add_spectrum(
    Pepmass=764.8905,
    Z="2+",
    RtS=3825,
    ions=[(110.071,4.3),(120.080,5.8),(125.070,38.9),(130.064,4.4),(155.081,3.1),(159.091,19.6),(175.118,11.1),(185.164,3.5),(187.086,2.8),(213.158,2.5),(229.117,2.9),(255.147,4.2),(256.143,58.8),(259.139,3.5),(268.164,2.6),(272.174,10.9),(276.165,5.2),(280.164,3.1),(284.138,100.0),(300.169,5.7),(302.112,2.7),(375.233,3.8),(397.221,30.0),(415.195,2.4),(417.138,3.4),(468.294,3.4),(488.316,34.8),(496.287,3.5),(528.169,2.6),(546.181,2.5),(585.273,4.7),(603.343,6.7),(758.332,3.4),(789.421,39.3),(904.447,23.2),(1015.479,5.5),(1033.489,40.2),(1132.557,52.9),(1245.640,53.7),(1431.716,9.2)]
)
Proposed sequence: PWLVEDWDLVTR, secure
Elemental formula: C72H105N17O20
Calculated mass: 1527.7722 Da
Error: -3.7 ppm
Explained intensity: 87%
Source protein: Mortality factor 4-like protein 2 (MORF4L2, Q15014)
Organism: Homo sapiens
Measured neutral mass: 1527.766 Da
Order taken from the database: none
Peak annotations: 159.09 [Imm-W]; 175.12 [y1]; 185.16 [int(LV-CO)]; 213.16 [int(LV)]; 229.12 [int(VE)]; 256.14 [a2]; 259.14 [y2-NH3]; 272.17 [int(WL-CO)]; 276.17 [y2]; 284.14 [b2]; 300.17 [int(WL)]; 302.11 [int(DW)]; 375.23 [y3]; 397.22 [b3]; 415.20 [int(WDL)]; 417.14 [int(DWD)]; 468.29 [a4]; 488.32 [y4]; 496.29 [b4]; 546.18 [int(EDWD)]; 603.34 [y5]; 789.42 [y6]; 904.45 [y7]; 1015.48 [y8-H2O]; 1033.49 [y8]; 1132.56 [y9]; 1245.64 [y10]; 1431.72 [y11]

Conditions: Origin (species): Homo sapiens. Conditions of this sample: strain: HEK293; material: cells; extract: total proteome; method: SILAC labelling; fraction: 10. Protease used: trypsin. The fragments were produced by HCD.